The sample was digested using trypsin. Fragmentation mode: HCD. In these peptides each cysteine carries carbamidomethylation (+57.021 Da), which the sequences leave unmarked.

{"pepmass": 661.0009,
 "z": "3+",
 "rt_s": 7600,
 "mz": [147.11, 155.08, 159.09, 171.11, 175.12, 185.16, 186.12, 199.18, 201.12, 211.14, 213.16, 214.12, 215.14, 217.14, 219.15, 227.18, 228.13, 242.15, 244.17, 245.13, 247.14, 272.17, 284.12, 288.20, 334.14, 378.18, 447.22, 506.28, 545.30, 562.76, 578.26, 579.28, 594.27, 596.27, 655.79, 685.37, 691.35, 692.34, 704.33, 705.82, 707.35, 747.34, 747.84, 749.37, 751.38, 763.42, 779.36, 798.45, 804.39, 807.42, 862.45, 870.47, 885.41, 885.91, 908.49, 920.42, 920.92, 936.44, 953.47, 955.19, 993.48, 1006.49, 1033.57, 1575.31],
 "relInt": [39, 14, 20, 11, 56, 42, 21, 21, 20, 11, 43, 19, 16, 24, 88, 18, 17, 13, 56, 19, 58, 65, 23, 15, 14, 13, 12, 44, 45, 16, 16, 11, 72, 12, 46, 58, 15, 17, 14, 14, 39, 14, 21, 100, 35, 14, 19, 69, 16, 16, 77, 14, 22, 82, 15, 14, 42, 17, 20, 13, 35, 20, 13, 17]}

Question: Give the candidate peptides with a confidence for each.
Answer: FVMLQSENGLLGM(+15.99)GPFPK 0.99

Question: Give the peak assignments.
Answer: y1 at 147.11; y2 at 244.17; y5 at 545.30; y6 at 692.34; y7 at 749.37; y8 at 862.45; b2 at 247.14; b3 at 378.18; b9 at 1006.49; y7-CH4SO at 685.37; y8-CH4SO at 798.45; a2 at 219.15

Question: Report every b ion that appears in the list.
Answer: b2, b3 and b9.

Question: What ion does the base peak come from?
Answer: The ion y7 accounts for m/z 749.37: the last 7 residues (GMGPFPK), charge 1+.